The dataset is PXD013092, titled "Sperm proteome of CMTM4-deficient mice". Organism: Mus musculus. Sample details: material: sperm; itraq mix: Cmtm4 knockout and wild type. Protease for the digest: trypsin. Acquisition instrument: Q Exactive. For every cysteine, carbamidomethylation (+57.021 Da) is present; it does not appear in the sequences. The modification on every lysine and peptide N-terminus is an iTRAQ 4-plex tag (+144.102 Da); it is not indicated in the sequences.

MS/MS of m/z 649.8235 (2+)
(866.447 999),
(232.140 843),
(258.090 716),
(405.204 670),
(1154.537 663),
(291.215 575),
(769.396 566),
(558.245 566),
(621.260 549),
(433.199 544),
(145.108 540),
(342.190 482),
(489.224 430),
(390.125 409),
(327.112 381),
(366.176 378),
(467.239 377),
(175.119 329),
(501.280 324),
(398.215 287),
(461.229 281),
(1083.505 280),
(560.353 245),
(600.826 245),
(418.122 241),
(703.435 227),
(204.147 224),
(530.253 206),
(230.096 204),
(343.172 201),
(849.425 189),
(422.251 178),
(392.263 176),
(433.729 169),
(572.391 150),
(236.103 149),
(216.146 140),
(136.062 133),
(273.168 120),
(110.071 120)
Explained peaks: 145.108 = cleaved tag; 175.119 = y1+; 216.146 = b1+; 232.140 = y2+; 273.168 = b2+; 366.176 = PPGN internal; 405.204 = a3+; 433.199 = b3+; 433.729 = y9++; 501.280 = y5+; 530.253 = b4+; 769.396 = y8+; 849.425 = y9-NH3+; 866.447 = y9+; 1083.505 = y11+
First choice: AGCPPGNPTAGR, probability 0.99
PTMs: only the fixed ones
Chemical formula: C50[13C]3H87N18[15N]O17S
Precursor error: +0.4 ppm
Matched intensity: 43%
Bond coverage: 7 of 11
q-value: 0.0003
Protein's organism: Mus musculus
Neutral mass: 1297.632 Da
Stretches of unproven order: P5-N7, P8-A10